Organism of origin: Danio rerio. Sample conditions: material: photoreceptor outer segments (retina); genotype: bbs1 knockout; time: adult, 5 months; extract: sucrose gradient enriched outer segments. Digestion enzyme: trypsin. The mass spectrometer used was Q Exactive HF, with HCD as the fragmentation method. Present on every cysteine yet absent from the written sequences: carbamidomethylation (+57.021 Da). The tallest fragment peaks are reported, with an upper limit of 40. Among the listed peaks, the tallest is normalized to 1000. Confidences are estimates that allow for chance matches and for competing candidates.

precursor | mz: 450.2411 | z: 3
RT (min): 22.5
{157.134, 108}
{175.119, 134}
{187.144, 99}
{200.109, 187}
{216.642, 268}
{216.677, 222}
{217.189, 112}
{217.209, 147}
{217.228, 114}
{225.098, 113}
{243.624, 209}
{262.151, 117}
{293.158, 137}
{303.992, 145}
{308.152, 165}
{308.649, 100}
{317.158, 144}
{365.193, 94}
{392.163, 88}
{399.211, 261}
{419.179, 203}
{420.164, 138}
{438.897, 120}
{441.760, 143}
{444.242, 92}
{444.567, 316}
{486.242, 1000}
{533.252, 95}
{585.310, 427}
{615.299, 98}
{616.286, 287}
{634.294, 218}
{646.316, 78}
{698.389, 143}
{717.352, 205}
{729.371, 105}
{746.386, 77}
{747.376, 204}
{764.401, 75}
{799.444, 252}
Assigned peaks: 175.119 (y1 +R), 262.151 (y2 +S), 399.211 (y3 +H), 200.109 (y3^2+), 486.242 (y4 +S), 243.624 (y4^2+), 585.310 (y5 +V), 293.158 (y5^2+), 698.389 (y6 +L), 799.444 (y7 +T), 764.401 (b7), 419.179 (b4-H2O), 420.164 (b4-NH3), 533.252 (b5-NH3), 634.294 (b6-NH3), 317.158 (b6-H2O^2+), 746.386 (b7-H2O), 747.376 (b7-NH3), 444.242 (precursor-H2O^3+), 444.567 (precursor-NH3^3+), 225.098 (int SH), 365.193 (int NHI)
Best match: QGNHITLVSHSR, 0.99
Modified residues: none | Elemental formula: C56H93N21O18 | Error: +0.5 ppm | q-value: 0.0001 | Order taken from the database: Q1-I5